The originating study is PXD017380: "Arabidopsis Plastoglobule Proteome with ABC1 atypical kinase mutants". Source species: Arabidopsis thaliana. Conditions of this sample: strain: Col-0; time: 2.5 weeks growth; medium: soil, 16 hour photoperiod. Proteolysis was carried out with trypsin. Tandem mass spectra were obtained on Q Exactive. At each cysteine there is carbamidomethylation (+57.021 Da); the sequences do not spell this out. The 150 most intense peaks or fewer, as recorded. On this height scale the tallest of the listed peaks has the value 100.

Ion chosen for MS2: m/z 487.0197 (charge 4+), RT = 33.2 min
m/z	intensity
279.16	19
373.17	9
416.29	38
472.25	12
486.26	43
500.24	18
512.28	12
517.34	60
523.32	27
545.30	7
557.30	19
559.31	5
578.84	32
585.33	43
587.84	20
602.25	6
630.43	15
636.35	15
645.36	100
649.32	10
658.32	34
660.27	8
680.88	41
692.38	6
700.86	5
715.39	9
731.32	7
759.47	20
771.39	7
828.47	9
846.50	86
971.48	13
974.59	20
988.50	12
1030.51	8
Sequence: LKEDVADEAKSEITGVIK (confidence 0.99)
PTMs: none
Calculated monoisotopic mass: 1944.0415 Da
Intensity explained: 74%
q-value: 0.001
Residues the ladder does not order: L1-V5, G15-K18
Fragment matches: {"645.36": "y12++", "846.50": "y8", "517.34": "y5", "585.33": "b5", "680.88": "y13++", "416.29": "y4", "658.32": "b12++", "578.84": "y11-H2O++", "523.32": "y10++", "587.84": "y11++", "759.47": "y7", "974.59": "y9", "636.35": "y12-H2O++", "630.43": "y6", "971.48": "b9", "649.32": "b12-H2O++", "373.17": "int. KED", "771.39": "b7"}